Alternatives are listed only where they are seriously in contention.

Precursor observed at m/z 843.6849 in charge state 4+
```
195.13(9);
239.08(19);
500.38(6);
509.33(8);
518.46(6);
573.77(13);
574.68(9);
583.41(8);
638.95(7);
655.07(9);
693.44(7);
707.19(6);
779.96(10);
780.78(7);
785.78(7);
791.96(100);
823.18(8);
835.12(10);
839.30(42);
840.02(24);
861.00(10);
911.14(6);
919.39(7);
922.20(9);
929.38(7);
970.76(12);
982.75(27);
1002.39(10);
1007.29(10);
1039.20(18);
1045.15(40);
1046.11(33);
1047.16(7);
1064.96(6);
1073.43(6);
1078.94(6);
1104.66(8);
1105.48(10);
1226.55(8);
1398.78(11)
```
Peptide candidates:
1) HTPEIEQSIEMIGGEPSKIIFTPHLAPM[Oxidation]PR (confidence 85%)
Theoretical neutral mass: 3370.7054 Da | Error: +1.5 ppm | Share of listed intensity explained: 40% | Backbone bonds with an ion: 7 of 29 | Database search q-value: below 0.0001 | Observed mass: 3370.710 Da | Order taken from the database: P3-E6, I9-E10, M11-E15, P16-R30
Fragment assignments:
```
195.13(9) "unknown";
239.08(19) "b2";
500.38(6) "unknown";
509.33(8) "b9-H2O++ or y9-H2O++";
518.46(6) "unknown";
573.77(13) "unknown";
574.68(9) "unknown";
583.41(8) "unknown";
638.95(7) "unknown";
655.07(9) "unknown";
693.44(7) "unknown";
707.19(6) "b6";
779.96(10) "y21+++ or b21+++";
780.78(7) "unknown";
785.78(7) "unknown";
791.96(100) "unknown";
823.18(8) "unknown";
835.12(10) "b7";
839.30(42) "prec-H2O++++";
840.02(24) "unknown";
861.00(10) "y15++";
911.14(6) "unknown";
919.39(7) "unknown";
922.20(9) "b8";
929.38(7) "unknown";
970.76(12) "unknown";
982.75(27) "y18++ or b18++";
1002.39(10) "unknown";
1007.29(10) "a9 or y27-NH3+++";
1039.20(18) "y19++ or b19++";
1045.15(40) "y28+++";
1046.11(33) "unknown";
1047.16(7) "unknown";
1064.96(6) "unknown";
1073.43(6) "unknown";
1078.94(6) "y29+++";
1104.66(8) "y20++";
1105.48(10) "unknown";
1226.55(8) "unknown";
1398.78(11) "unknown"
```

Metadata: Biological source: Filifactor alocis. Peptides were generated by digestion with trypsin. MS2 spectra: HCD, acquired on Orbitrap Fusion. Fragment masses are of low resolution, good to about 0.5 m/z.